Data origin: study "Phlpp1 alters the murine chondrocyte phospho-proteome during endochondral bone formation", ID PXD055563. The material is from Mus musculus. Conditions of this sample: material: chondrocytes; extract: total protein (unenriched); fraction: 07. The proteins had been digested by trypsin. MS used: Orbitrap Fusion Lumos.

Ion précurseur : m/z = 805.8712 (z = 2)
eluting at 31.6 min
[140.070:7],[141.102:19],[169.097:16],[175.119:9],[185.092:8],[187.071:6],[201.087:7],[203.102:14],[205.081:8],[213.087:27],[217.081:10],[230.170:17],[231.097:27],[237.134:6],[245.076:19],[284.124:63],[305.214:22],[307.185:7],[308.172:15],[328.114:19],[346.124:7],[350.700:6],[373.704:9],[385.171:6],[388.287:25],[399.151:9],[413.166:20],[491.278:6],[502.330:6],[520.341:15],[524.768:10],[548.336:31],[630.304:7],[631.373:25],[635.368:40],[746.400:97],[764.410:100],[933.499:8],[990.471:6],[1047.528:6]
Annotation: y2-H2O (187.071), y2 (205.081), b2 (217.081), internal DPA (284.124), cleaved tag (305.214), internal DET-H2O (328.114), internal DET (346.124), internal DPAD (399.151), internal PADE (413.166), b9-H2O++ (630.304), b3-H2O (631.373), internal SK[TMTpro]D (635.368), b4-H2O (746.400), b4 (764.410), b7 (1047.528)
Peptide matches:
* ESK[TMTpro]DPADETEAD (0.80)